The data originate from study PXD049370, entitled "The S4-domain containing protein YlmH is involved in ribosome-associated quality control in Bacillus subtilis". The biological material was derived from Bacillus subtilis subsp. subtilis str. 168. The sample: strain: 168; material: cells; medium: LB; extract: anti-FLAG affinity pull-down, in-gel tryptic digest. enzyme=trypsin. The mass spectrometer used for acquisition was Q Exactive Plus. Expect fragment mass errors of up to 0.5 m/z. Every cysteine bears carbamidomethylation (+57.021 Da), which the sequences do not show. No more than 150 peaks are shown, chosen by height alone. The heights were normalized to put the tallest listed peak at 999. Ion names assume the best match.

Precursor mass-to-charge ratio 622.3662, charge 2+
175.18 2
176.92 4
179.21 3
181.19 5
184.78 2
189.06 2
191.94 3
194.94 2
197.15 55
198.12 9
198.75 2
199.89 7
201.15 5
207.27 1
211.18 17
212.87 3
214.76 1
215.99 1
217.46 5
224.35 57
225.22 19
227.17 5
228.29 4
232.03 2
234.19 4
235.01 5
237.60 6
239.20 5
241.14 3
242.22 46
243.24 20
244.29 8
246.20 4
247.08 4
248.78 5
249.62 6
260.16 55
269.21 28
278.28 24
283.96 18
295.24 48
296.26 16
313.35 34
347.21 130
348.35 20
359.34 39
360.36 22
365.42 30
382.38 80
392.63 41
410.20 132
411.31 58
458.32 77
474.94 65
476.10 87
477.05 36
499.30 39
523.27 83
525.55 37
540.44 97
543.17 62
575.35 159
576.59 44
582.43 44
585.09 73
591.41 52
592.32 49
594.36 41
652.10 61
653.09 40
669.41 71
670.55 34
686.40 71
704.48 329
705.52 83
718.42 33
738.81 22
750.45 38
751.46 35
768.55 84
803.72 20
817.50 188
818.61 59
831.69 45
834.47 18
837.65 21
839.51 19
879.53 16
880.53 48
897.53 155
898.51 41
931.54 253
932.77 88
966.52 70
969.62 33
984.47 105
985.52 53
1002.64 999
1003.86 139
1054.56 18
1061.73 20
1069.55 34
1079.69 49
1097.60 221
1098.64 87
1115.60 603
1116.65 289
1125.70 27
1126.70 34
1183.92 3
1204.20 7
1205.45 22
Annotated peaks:
y2 +LK	260.16
y3 +S	347.21
y4 +E	476.10
y5 +V	575.35
y6 +E	704.48
y7 +I	817.50
y8 +N	931.54
y9 +A	1002.64
y10 +L	1115.60
b3 +KLA	313.35
b5 +NI	540.44
b6 +E	669.41
b7 +V	768.55
b8 +E	897.53
b9 +S	984.47
b10 +L	1097.60
y4-H2O	458.32
y6-H2O	686.40
b3-H2O	295.24
b4-NH3	410.20
b5-NH3	523.27
b7-H2O	750.45
b8-NH3	880.53
b9-H2O	966.52
b10-H2O	1079.69
y4 13C	477.05
b6 13C	670.55
y6 13C	705.52
y7 13C	818.61
b8 13C	898.51
y10 13C	1116.65
First choice: KLANIEVESLK
Confidence in the match: confident
Calculated mass: 1242.7184 Da
Share of listed intensity explained: 69%
Bonds covered: 10 of 10
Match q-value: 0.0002
Protein's organism: Bacillus subtilis
Observed mass: 1242.718 Da
Order not shown by the fragments: none